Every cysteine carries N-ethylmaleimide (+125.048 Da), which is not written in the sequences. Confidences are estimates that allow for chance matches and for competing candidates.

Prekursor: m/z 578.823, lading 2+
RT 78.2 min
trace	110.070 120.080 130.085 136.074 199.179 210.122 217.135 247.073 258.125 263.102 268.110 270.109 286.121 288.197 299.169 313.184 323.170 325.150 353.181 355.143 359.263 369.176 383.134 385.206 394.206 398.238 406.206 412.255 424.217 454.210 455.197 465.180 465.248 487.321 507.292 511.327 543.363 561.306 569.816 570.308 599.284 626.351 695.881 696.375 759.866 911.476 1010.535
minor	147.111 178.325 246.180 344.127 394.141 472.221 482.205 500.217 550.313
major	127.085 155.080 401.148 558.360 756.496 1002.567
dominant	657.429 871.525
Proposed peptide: GPMDVVAQIVK [99%]
Monoisotopic mass: 1155.6322 Da | Matched intensity: 82% | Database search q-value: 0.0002 | Order taken from the database: none
Marked peaks:
127.085  a2
130.085  y1-17
147.111  y1
155.080  b2
246.180  y2
247.073  int MD
258.125  a3
268.110  b3-18
286.121  b3
299.169  int VAQ
313.184  int AQI
344.127  int PMD
359.263  y3
383.134  b4-18
385.206  int DVVA
398.238  int VVAQ
401.148  b4
412.255  int VAQI
472.221  a5
482.205  b5-18
487.321  y4
500.217  b5
550.313  y10^2+
558.360  y5
569.816  prec-18^2+
570.308  prec-17^2+
599.284  b6
657.429  y6
756.496  y7
871.525  y8
911.476  b9
1002.567  y9
1010.535  b10

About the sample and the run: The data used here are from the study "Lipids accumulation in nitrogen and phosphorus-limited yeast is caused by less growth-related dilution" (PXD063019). Organisms in this study: Yarrowia lipolytica and Rhodotorula toruloides. Conditions of this sample: strain: IFO0880; material: cells; method: label-free data-dependent acquisition, Orbitrap Fusion Lumos. Protein cleavage by trypsin. The data were collected using HCD fragmentation.